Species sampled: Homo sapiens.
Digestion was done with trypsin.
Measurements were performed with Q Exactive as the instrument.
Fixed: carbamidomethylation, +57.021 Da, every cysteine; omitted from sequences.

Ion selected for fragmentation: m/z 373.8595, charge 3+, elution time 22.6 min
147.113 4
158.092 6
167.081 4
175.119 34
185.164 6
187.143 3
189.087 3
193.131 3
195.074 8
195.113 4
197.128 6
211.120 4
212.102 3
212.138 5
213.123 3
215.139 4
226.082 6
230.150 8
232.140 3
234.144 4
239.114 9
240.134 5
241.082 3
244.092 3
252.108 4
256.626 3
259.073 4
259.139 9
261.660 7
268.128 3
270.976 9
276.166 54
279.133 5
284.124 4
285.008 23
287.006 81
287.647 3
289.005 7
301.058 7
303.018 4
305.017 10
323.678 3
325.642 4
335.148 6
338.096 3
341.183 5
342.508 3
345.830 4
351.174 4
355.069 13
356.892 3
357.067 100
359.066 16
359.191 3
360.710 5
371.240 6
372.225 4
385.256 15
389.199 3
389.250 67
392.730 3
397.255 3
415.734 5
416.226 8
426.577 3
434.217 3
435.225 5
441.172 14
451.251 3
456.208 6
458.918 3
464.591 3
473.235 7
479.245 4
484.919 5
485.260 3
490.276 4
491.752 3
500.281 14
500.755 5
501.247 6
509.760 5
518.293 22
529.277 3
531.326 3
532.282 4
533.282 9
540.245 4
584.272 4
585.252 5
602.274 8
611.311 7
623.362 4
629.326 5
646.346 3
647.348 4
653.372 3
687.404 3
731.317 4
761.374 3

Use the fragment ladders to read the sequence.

For precursor m/z 373.8595 and charge 3+: neutral mass 1118.557 Da.

y series from the C-terminal end, starting value H2O + H+ (19.018):
y1 175.119: +156.101 = R
y2 276.166: +101.047 = T
y3 389.250: +113.084 = L/I
y4 518.293: +129.043 = E
y6 761.374: +243.081 = maybe D + Q, or E + N, or G + W; order not shown
Between the last y ion and the whole peptide (MH+): 358.19 = residues not identified by this step

The b series goes from the N-terminus, and its starting value is a proton (1.007):
b2 230.150: +229.143 = maybe K + T; order not shown
b3 359.191: +129.041 = E
b4 473.235: +114.044 = N
b5 602.274: +129.039 = E
b6 731.317: +129.043 = E
From: last b ion; to: whole peptide (MH+ - H2O); difference: 370.24 = residues not identified by this step

These steps get as far as [229.143]ENEELTR, leaving the gaps open. L is written for L/I.

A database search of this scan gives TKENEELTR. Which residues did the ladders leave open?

TK accounts for the 229.143 gap (calc. 229.143).
The peptide's calculated mass is 1118.557 Da.

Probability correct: 0.99
Identified fragments:
175.119 y1
276.166 y2
389.250 y3
518.293 y4
761.374 y6
509.760 y8++
230.150 b2
359.191 b3
473.235 b4
602.274 b5
731.317 b6
158.092 y1-NH3
259.139 y2-NH3
371.240 y3-H2O
372.225 y3-NH3
500.281 y4-H2O
629.326 y5-H2O
500.755 y8-H2O++
501.247 y8-NH3++
212.138 b2-H2O
213.123 b2-NH3
341.183 b3-H2O
456.208 b4-NH3
584.272 b5-H2O
585.252 b5-NH3